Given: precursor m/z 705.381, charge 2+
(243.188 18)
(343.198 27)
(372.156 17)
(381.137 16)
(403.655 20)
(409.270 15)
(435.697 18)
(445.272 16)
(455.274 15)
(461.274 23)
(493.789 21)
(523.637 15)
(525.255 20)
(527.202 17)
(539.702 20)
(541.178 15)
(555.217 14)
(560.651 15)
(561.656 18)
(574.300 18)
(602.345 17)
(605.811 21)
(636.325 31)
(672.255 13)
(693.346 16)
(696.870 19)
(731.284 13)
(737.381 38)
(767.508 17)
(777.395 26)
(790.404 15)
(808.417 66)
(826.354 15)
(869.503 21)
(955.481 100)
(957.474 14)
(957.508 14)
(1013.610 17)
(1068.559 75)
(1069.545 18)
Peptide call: DLILFATFNEVK
Estimated confidence: highly likely, 90%
Mods: none
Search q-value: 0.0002
Neutral mass: 1408.747 Da
Fragment ions:
* 636.325 = y5
* 737.381 = y6
* 808.417 = y7
* 955.481 = y8
* 1068.559 = y9
* 455.274 = b4
* 602.345 = b5
* 790.404 = y7-H2O
* 696.870 = parent-NH3 2+

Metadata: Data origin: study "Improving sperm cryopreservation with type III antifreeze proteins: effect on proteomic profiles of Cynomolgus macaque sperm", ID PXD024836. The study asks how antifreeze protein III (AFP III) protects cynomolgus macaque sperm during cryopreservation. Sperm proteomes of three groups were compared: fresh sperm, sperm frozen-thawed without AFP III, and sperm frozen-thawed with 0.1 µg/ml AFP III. Sample details: organism: Macaca fascicularis; material: sperm. For digestion, trypsin was used. The experiment used timsTOF Pro as its mass spectrometer.